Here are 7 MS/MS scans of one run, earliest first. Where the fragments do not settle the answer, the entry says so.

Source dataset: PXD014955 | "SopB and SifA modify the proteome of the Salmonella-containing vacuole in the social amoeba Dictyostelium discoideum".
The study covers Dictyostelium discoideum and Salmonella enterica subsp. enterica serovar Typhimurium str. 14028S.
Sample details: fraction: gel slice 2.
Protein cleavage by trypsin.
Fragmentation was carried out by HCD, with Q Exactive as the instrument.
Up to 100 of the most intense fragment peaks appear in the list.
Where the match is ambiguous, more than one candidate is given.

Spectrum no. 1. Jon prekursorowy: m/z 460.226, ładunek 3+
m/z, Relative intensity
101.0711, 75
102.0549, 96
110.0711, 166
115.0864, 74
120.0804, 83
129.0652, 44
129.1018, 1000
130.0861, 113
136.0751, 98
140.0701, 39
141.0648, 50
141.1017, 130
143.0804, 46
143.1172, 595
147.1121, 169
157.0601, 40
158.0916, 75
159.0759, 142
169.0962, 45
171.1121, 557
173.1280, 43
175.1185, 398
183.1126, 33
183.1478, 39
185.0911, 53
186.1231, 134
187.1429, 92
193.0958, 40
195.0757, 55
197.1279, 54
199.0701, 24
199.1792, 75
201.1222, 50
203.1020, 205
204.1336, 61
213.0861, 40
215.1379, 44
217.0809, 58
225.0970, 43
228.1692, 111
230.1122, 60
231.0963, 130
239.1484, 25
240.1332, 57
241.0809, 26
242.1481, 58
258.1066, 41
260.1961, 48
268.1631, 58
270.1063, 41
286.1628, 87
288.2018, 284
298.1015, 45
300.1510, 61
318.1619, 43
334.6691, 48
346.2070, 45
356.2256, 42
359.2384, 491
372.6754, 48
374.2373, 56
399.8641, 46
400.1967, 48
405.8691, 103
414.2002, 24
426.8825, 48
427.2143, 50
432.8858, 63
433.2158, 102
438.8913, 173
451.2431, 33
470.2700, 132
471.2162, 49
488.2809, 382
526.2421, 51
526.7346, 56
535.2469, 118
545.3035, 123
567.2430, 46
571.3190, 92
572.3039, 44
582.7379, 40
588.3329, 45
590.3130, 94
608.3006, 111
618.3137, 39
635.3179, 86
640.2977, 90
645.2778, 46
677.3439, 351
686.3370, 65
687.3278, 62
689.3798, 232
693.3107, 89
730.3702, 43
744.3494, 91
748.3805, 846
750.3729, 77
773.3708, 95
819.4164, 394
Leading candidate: VKQESD(cam)M(ox)EALR, 65% or VKQE(cam)SDM(ox)EALR, 5%
Same sequence; the site is what is uncertain.
Fragment matches for the first candidate: immonium Q 101.0711 | immonium E 102.0549 | y1-NH3+ 158.0916 | y1+ 175.1185 | b2+ 228.1692 | y5-CH4SO++ 286.1628 | y2+ 288.2018 | y5++ 318.1619 | b3+ 356.2256 | y3+ 359.2384 | b6++ 372.6754 | p-CH4SO+++ 438.8913 | y4-H2O+ 470.2700 | y4+ 488.2809 | y9-H2O++ 567.2430 | y5-CH4SO+ 571.3190 | b5+ 572.3039 | y10-CH4SO++ 608.3006 | y5+ 635.3179 | y10++ 640.2977 | b6+ 744.3494

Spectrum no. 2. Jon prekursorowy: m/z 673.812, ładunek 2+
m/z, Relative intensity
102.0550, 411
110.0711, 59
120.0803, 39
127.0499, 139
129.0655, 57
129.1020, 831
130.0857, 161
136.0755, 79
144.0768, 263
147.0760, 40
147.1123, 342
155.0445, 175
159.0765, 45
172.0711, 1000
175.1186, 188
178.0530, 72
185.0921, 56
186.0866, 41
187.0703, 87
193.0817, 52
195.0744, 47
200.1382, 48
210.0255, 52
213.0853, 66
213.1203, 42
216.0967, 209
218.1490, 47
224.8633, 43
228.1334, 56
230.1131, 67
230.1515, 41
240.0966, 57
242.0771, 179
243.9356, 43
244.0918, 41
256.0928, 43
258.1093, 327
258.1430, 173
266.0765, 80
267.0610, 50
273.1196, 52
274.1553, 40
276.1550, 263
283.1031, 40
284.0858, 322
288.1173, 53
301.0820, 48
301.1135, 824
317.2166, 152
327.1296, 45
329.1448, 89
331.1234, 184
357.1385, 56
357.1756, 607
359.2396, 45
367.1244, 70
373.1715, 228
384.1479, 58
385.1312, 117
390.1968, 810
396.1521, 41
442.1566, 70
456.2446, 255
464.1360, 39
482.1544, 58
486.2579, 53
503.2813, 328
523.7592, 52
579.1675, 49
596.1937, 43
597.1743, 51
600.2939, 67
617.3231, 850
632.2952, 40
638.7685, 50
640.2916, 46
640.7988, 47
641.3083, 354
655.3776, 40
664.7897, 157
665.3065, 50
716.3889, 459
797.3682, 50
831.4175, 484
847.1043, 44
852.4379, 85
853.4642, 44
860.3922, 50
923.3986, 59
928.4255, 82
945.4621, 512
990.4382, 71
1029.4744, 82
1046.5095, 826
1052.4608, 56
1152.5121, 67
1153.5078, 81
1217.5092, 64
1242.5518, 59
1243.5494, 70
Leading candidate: NGETNDVNINEK, 99%
Modifications: none; Elemental formula: C53H87N17O24; Calculated mass: 1345.6110 Da; Matched intensity: 71%
Fragment matches: immonium E 102.0550 | y1-H2O+ 129.1020 | y1-NH3+ 130.0857 | a2+ 144.0768 | y1+ 147.1123 | b2-NH3+ 155.0445 | int. GE-CO 159.0765 | b2+ 172.0711 | int. GE 187.0703 | int. NI-CO 200.1382 | int. TN 216.0967 | int. NI 228.1334 | int. NE 244.0918 | y2-H2O+ 258.1430 | a3+ 273.1196 | y2+ 276.1550 | b3-H2O+ 283.1031 | b3-NH3+ 284.0858 | int. GET 288.1173 | b3+ 301.1135 | int. NDV 329.1448 | int. TND 331.1234 | int. INE 357.1756 | y3-NH3+ 373.1715 | b4-H2O+ 384.1479 | b4-NH3+ 385.1312 | y3+ 390.1968 | y4-NH3+ 486.2579 | y4+ 503.2813 | y9++ 523.7592 | y5-NH3+ 600.2939 | y5+ 617.3231 | y6+ 716.3889 | y7+ 831.4175 | y8-NH3+ 928.4255 | y8+ 945.4621 | y9-NH3+ 1029.4744 | y9+ 1046.5095

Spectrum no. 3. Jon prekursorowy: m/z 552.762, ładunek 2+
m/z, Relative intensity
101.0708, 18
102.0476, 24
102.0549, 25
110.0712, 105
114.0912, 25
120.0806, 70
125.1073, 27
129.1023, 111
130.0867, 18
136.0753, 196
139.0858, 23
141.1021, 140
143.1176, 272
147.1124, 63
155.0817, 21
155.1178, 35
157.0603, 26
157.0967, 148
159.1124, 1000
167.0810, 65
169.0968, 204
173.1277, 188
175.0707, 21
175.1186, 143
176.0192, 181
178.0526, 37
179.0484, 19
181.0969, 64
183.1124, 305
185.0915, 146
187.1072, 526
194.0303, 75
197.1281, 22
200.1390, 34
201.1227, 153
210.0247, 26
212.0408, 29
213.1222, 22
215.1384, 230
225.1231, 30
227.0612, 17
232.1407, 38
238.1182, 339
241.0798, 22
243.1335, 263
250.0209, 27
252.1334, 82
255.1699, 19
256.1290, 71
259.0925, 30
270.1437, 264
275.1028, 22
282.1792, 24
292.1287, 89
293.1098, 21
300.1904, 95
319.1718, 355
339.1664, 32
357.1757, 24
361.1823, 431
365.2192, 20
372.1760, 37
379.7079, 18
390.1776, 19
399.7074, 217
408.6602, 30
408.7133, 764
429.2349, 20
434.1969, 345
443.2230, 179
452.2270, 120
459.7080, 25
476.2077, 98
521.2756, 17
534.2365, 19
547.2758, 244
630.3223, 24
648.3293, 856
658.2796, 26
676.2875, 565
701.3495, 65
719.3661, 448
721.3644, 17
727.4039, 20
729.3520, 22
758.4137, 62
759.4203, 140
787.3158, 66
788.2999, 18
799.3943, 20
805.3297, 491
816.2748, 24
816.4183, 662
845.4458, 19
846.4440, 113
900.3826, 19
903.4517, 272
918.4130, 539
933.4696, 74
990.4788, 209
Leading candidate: SVLEEADE(cam)R, 75%
Fragment matches: immonium E 102.0549 | a2+ 159.1124 | b2-H2O+ 169.0968 | y1+ 175.1186 | b2+ 187.1072 | b3-H2O+ 282.1792 | b3+ 300.1904 | y2+ 361.1823 | int. LEE 372.1760 | b4+ 429.2349 | y7++ 459.7080 | y3+ 476.2077 | y5-H2O+ 658.2796 | y5+ 676.2875 | y6-H2O+ 787.3158 | y6-NH3+ 788.2999 | y6+ 805.3297 | y7+ 918.4130

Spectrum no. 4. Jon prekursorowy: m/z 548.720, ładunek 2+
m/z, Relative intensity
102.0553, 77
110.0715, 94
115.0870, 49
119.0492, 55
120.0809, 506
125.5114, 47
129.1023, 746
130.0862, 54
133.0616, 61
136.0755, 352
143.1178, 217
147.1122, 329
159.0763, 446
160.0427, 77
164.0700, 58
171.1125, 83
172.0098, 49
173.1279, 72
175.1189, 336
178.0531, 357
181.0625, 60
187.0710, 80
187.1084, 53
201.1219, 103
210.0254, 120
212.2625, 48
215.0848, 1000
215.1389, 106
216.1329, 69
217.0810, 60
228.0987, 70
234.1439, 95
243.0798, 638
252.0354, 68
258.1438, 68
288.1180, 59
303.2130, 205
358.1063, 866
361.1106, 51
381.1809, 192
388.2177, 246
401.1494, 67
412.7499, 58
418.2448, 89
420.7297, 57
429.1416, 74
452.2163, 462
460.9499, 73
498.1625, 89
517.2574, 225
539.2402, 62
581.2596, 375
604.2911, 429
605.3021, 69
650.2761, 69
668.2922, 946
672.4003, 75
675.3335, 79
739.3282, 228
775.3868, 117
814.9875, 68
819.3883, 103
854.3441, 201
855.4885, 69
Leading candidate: C(pyrocam)VDASEAM(ox)SK, 75%
Fragment matches: immonium E 102.0553 | y1-H2O+ 129.1023 | y1-NH3+ 130.0862 | y1+ 147.1122 | int. AS 159.0763 | int. DA 187.0710 | a2+ 215.0848 | y2-H2O+ 216.1329 | int. SE 217.0810 | y2+ 234.1439 | b2+ 243.0798 | int. ASE 288.1180 | b3+ 358.1063 | y3+ 381.1809 | y4-CH4SO+ 388.2177 | a4+ 401.1494 | b4+ 429.1416 | y4+ 452.2163 | b5-H2O+ 498.1625 | y5-CH4SO+ 517.2574 | y5+ 581.2596 | y6-CH4SO+ 604.2911 | y6-H2O+ 650.2761 | y6+ 668.2922 | y7-CH4SO+ 675.3335 | y7+ 739.3282

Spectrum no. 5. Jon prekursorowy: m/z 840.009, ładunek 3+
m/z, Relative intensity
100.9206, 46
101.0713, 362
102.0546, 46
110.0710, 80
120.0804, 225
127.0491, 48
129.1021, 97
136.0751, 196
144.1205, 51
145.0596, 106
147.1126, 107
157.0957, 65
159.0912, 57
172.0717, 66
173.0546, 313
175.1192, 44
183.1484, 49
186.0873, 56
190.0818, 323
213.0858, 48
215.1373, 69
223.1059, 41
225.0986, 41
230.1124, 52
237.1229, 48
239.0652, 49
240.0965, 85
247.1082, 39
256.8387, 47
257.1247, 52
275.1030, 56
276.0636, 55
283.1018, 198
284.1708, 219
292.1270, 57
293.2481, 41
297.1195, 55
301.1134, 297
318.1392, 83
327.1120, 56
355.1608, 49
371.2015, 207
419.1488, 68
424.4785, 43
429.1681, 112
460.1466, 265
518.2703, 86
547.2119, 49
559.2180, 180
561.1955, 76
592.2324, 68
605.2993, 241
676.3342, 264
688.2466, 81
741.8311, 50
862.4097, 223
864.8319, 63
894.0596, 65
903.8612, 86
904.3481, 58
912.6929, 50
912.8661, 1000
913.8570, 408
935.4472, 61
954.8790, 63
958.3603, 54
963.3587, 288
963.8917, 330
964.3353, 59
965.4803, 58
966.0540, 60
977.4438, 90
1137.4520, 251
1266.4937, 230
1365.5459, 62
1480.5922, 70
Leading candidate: DGQQYTPSC(cam)DVEC(cam)DWASFSHK as its M+1 isotope, 99%
Modifications: carbamidomethylation on C9 and carbamidomethylation on C13; Elemental formula: C106H149N29O39S2; Calculated mass: 2516.0009 Da; Matched intensity: 64%
Fragment matches: immonium Q 101.0713 | immonium E 102.0546 | immonium H 110.0710 | immonium F 120.0804 | y1-H2O+ 129.1021 | immonium Y 136.0751 | a2+ 145.0596 | y1+ 147.1126 | immonium W 159.0912 | b2+ 173.0546 | int. GQ 186.0873 | int. SH 225.0986 | int. QQ 257.1247 | int. C(cam)D 276.0636 | b3-H2O+ 283.1018 | y2+ 284.1708 | int. QY 292.1270 | b3+ 301.1134 | y3+ 371.2015 | b4+ 429.1681 | int. PSC(cam)D 460.1466 | y4+ 518.2703 | int. PSC(cam)DV 559.2180 | b5+ 592.2324 | y5+ 605.2993 | y6+ 676.3342 | y7+ 862.4097 | y15-H2O++ 903.8612 | y15-NH3++ 904.3481 | y15++ 912.8661 | y16-NH3++ 954.8790 | y8+ 977.4438 | y9+ 1137.4520 | y10+ 1266.4937 | y12+ 1480.5922

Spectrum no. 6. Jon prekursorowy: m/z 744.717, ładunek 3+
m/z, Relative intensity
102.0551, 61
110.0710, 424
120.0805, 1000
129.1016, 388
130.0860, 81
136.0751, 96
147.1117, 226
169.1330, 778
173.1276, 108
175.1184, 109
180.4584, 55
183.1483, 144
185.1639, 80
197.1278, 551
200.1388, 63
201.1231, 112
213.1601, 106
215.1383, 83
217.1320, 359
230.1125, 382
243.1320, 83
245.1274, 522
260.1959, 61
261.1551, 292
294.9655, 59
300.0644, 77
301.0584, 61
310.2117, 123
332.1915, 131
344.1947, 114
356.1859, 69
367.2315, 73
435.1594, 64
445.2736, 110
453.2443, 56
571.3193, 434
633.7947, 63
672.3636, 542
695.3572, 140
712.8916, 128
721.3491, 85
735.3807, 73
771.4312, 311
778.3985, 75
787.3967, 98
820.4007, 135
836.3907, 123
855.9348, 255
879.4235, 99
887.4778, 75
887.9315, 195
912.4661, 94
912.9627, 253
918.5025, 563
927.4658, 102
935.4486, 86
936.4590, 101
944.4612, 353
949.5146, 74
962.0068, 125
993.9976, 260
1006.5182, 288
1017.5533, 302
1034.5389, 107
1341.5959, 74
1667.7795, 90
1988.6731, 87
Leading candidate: FPVLSDSLSNHSILEM(ox)LANK as its M+1 isotope, 90%
Modifications: oxidation on M16; Elemental formula: C98H159N25O32S; Calculated mass: 2230.1304 Da; Matched intensity: 48%
Fragment matches: immonium E 102.0551 | immonium H 110.0710 | immonium F 120.0805 | y1-H2O+ 129.1016 | y1-NH3+ 130.0860 | y1+ 147.1117 | a2+ 217.1320 | b2+ 245.1274 | y2+ 261.1551 | int. PVL 310.2117 | y3+ 332.1915 | b3+ 344.1947 | y4+ 445.2736 | b12-H2O++ 633.7947 | y19+++ 695.3572 | y6+ 721.3491 | y14-NH3++ 778.3985 | b15++ 820.4007 | y16-CH4SO++ 855.9348 | y16-NH3++ 879.4235 | y16++ 887.9315 | y17-CH4SO++ 912.4661 | y17-CH4SO++ isotope 912.9627 | y17-H2O++ 935.4486 | y17++ 944.4612 | y18-CH4SO++ 962.0068 | y18++ 993.9976 | y9+ 1034.5389

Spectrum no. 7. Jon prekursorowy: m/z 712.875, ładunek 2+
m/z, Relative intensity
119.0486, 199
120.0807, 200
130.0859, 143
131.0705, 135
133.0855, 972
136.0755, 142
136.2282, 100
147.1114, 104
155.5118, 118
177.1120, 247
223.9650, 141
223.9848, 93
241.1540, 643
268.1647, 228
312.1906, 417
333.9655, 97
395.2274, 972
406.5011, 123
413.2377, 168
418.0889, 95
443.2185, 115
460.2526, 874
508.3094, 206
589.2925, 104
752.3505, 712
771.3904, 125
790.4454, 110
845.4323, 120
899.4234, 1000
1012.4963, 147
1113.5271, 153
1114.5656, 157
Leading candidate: (fo)-VLATLFYEPSTR, 90%
Modifications: formylation on the N-terminus; Elemental formula: C66H101N15O20; Calculated mass: 1423.7347 Da; Matched intensity: 61%
Fragment matches: immonium F 120.0807 | immonium Y 136.0755 | b2+ 241.1540 | b3+ 312.1906 | b4-H2O+ 395.2274 | b4+ 413.2377 | y4-NH3+ 443.2185 | y4+ 460.2526 | b5-H2O+ 508.3094 | y5+ 589.2925 | y6+ 752.3505 | y7+ 899.4234